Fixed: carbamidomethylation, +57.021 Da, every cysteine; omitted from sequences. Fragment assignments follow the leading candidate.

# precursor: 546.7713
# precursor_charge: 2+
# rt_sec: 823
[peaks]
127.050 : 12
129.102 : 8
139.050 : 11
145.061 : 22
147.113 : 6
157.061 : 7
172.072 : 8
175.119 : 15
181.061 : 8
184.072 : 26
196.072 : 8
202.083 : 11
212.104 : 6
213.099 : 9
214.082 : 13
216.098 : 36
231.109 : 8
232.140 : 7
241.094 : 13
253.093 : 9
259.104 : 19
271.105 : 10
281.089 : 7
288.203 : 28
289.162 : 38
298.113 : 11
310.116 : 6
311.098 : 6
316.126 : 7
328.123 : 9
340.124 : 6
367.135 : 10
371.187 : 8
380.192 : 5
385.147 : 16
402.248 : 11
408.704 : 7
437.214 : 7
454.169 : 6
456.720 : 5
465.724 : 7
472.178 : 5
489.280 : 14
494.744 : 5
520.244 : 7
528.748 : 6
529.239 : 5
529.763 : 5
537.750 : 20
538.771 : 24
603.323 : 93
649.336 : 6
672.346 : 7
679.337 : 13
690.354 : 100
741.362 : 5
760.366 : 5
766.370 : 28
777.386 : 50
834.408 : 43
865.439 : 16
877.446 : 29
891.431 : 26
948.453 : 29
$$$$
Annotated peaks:
129.102: y1-18
147.113: y1
216.098: b2
494.744: y8-17(2+)
649.336: y5
760.366: y6-18
877.446: y7
Likeliest peptide: SQVENMKEK, 0.90
PTMs: none; Molecular formula: C44H77N13O17S; Error: -0.1 ppm; Matched intensity: 9%; Cleavages seen: 3 of 8; Source protein: Apolipoprotein Ea (apoea, A0A8C4E134); Residues: 209-217; Taxon: Dicentrarchus labrax; Residues whose order the peaks leave open: S1-Q2, V3-E4, N5-E8

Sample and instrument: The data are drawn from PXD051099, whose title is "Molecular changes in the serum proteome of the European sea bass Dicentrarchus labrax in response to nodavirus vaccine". Organism(s): Dicentrarchus labrax. Sample conditions: material: blood serum. Enzyme: trypsin. Spectra from Orbitrap Exploris 480.